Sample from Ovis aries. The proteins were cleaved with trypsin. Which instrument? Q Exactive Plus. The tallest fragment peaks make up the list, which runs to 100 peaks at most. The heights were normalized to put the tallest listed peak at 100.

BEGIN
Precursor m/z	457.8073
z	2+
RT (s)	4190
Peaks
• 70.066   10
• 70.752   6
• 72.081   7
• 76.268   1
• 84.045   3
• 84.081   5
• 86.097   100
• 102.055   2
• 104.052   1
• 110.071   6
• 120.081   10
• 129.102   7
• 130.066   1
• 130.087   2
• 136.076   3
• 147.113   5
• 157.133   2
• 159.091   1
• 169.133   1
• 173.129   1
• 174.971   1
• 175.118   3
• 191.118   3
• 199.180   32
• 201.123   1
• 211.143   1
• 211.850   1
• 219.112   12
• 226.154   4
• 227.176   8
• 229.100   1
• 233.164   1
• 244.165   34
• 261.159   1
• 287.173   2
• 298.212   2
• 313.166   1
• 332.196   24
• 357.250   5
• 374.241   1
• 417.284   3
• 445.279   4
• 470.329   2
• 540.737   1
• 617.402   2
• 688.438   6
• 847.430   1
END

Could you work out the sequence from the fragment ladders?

Precursor m/z 457.8073, charge 2+, neutral mass 913.600 Da.

For the y series, read from the C-terminus and start from water plus a proton (19.018):
y1 147.113: +128.095 = K
y2 244.165: +97.052 = P
y3 357.250: +113.085 = L/I
y4 470.329: +113.079 = L/I
y5 617.402: +147.073 = F
y6 688.438: +71.036 = A
Taking the last y ion from MH+ leaves 226.17 = a gap consistent with L/I + L/I

The b-ion series, read from the N-terminus, with a start of 1.007 (one proton):
b2 227.176: +226.169 = a gap consistent with L/I + L/I
b3 298.212: +71.036 = A
b4 445.279: +147.067 = F

The steps fix [226.169]AFLLPK, where a mass stands for residues that they leave open. L stands for leucine or isoleucine, which have the same mass.

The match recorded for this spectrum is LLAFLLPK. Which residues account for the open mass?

Gap 226.169 -> LL (226.168)
Peptide mass: 913.600 Da (calculated).

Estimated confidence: firm
Identified fragments: imm(L/I) (86.097), y2 (244.165), a2 (199.180), internal-LAF (332.196), internal-AF (219.112), imm(F) (120.081), imm(P) (70.066), b2 (227.176), y1-H2O (129.102), y6 (688.438), y3 (357.250), y1 (147.113), imm(K-NH3) (84.081), b4 (445.279), y2-H2O (226.154), internal-AF-CO (191.118), a4 (417.284), y5 (617.402), y4 (470.329), b3 (298.212), y1-NH3 (130.087), internal-FL-CO (233.164), internal-FLL (374.241), internal-LP (211.143), internal-FL (261.159)